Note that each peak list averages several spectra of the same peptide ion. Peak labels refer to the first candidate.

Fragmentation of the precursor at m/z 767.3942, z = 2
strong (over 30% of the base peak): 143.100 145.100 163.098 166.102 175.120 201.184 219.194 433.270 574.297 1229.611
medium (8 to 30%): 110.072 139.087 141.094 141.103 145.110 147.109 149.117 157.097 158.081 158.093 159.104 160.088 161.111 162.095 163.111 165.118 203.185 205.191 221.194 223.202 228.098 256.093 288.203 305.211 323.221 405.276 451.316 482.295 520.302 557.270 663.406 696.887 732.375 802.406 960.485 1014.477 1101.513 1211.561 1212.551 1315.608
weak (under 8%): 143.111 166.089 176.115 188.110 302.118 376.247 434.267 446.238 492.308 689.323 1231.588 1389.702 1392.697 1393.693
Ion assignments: 158.093 -> y1-NH3 | 175.120 -> y1 | 305.211 -> intact tag | 405.276 -> a1 | 433.270 -> b1 | 434.267 -> b1 M+1 | 446.238 -> y4 | 492.308 -> a2 | 520.302 -> b2 | 557.270 -> y5-NH3 | 574.297 -> y5 | 689.323 -> y6 | 732.375 -> b4 | 802.406 -> y7 | 960.485 -> b6 | 1014.477 -> y9 | 1101.513 -> y10
Candidate: (+304.21)-QSPDIN(+0.98)QGVDR
Match probability: 99%
Next best: none
Formula: C56[13C]7H104N19[15N]O24 | Matched intensity: 28% | Backbone bonds with an ion: 7 of 10 | Residues the ladder does not order: P3-D4, G8-D10

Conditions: Taxon: Escherichia coli. Spectra were acquired by HCD fragmentation.